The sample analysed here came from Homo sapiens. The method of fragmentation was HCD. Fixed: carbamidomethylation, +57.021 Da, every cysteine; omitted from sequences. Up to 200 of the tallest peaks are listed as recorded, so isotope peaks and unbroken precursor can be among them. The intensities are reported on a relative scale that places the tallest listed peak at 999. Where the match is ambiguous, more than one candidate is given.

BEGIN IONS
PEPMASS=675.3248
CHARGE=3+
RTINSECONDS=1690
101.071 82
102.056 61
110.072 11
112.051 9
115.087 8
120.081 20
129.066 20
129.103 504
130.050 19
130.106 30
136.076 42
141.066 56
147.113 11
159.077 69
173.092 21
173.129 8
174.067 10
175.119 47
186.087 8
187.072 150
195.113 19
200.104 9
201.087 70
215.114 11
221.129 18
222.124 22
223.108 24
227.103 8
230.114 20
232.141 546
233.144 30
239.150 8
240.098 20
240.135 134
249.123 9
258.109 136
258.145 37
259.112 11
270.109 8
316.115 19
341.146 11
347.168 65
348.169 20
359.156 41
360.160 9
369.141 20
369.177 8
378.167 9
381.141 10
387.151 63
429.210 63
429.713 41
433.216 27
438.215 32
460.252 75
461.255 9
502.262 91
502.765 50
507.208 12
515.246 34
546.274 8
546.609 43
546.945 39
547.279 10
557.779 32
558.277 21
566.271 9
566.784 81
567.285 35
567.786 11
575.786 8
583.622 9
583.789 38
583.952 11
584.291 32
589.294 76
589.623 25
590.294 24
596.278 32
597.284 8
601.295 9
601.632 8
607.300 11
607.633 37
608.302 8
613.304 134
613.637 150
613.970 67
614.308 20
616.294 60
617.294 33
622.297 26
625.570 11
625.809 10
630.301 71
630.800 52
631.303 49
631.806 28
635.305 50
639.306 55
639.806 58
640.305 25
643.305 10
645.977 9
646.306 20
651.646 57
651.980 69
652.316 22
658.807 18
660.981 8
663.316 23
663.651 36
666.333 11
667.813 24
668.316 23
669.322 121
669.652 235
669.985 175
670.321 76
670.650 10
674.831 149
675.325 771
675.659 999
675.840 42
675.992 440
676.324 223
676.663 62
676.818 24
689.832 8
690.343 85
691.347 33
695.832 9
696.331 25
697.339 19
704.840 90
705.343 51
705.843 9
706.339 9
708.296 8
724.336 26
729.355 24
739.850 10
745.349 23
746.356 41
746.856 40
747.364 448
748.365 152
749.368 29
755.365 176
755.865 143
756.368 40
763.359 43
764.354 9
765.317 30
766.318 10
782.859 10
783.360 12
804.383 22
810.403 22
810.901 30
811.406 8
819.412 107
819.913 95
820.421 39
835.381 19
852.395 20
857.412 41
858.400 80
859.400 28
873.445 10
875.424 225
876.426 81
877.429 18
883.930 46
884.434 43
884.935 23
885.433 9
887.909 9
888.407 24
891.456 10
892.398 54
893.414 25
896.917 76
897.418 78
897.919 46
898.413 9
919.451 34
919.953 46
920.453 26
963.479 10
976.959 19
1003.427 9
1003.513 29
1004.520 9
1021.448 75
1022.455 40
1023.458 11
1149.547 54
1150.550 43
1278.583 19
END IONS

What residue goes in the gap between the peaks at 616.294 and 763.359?
It works out to 147.065, which fits phenylalanine (F) (residue mass 147.068).

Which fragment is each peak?
101.071 imm Q | 102.056 imm E | 120.081 imm F | 159.077 a2 | 173.092 AE-CO internal | 175.119 y1 | 186.087 QG internal | 187.072 b2 | 201.087 AE internal | 215.114 y2-NH3 | 230.114 a3 | 232.141 y2 | 233.144 y2 isotope | 240.098 b3-H2O | 240.135 EK-H2O internal | 249.123 b5-H2O++ | 258.109 b3 | 258.145 EK internal | 259.112 b3 isotope | 316.115 DAE internal | 347.168 y3 | 348.169 y3 isotope | 359.156 a4 | 360.160 a4 isotope | 369.141 b4-H2O | 378.167 TFE internal | 387.151 b4 | 429.210 y8-H2O++ | 429.713 y8-H2O++ isotope | 438.215 y8++ | 460.252 y4 | 461.255 y4 isotope | 502.262 y9++ | 502.765 y9++ isotope | 507.208 TFEE internal | 515.246 b5 | 557.779 y10-H2O++ | 558.277 y10-H2O++ isotope | 566.271 b10-H2O++ | 566.784 y10++ | 567.285 y10++ isotope | 567.786 y10++ 2nd isotope | 589.294 y5 | 589.623 y15+++ | 590.294 y5 isotope | 613.304 y16+++ | 613.637 y16+++ isotope | 613.970 y16+++ 2nd isotope | 614.308 y16+++ 3rd isotope | 616.294 b6 | 617.294 b6 isotope | 622.297 y11-H2O++ | 630.301 b11-H2O++ | 630.800 b11-H2O++ isotope | 631.303 b11-H2O++ 2nd isotope | 631.806 b11-H2O++ 3rd isotope | 639.306 b11++ | 639.806 b11++ isotope | 640.305 b11++ 2nd isotope | 651.646 y17+++ | 651.980 y17+++ isotope | 652.316 y17+++ 2nd isotope | 658.807 b12-H2O++ | 667.813 b12++ | 668.316 b12++ isotope | 669.322 parent-H2O+++ | 669.652 parent-NH3+++ | 669.985 parent-NH3+++ isotope | 670.321 parent-NH3+++ 2nd isotope | 670.650 parent-NH3+++ 3rd isotope | 675.325 parent+++ | 675.659 parent+++ isotope | 675.992 parent+++ 2nd isotope | 676.324 parent+++ 3rd isotope | 690.343 y6 | 691.347 y6 isotope | 695.832 y12-H2O++ | 696.331 y12-NH3++ | 704.840 y12++ | 705.343 y12++ isotope | 705.843 y12++ 2nd isotope | 706.339 y12++ 3rd isotope | 729.355 y7-H2O | 745.349 b7-H2O | 746.356 y13-H2O++ | 746.856 y13-H2O++ isotope | 747.364 y7 | 748.365 y7 isotope | 749.368 y7 2nd isotope | 755.365 y13++ | 755.865 y13++ isotope | 756.368 y13++ 2nd isotope | 763.359 b7 | 782.859 b14++ | 783.360 b14++ isotope | 810.403 y14-H2O++ | 810.901 y14-NH3++ | 811.406 y14-NH3++ isotope | 819.412 y14++ | 819.913 y14++ isotope | 820.421 y14++ 2nd isotope | 857.412 y8-H2O | 858.400 y8-NH3 | 859.400 y8-NH3 isotope | 875.424 y8 | 876.426 y8 isotope | 877.429 y8 2nd isotope | 883.930 y15++ | 884.434 y15++ isotope | 884.935 y15++ 2nd isotope | 885.433 y15++ 3rd isotope | 887.909 b16-H2O++ | 888.407 b16-NH3++ | 892.398 b8 | 896.917 b16++ | 897.418 b16++ isotope | 897.919 b16++ 2nd isotope | 898.413 b16++ 3rd isotope | 919.451 y16++ | 919.953 y16++ isotope | 920.453 y16++ 2nd isotope | 976.959 y17++ | 1003.513 y9 | 1004.520 y9 isotope | 1021.448 b9 | 1022.455 b9 isotope | 1023.458 b9 2nd isotope | 1149.547 b10 | 1150.550 b10 isotope

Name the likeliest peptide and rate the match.
* ADAEKTFEEKQGTEIDGR (secure)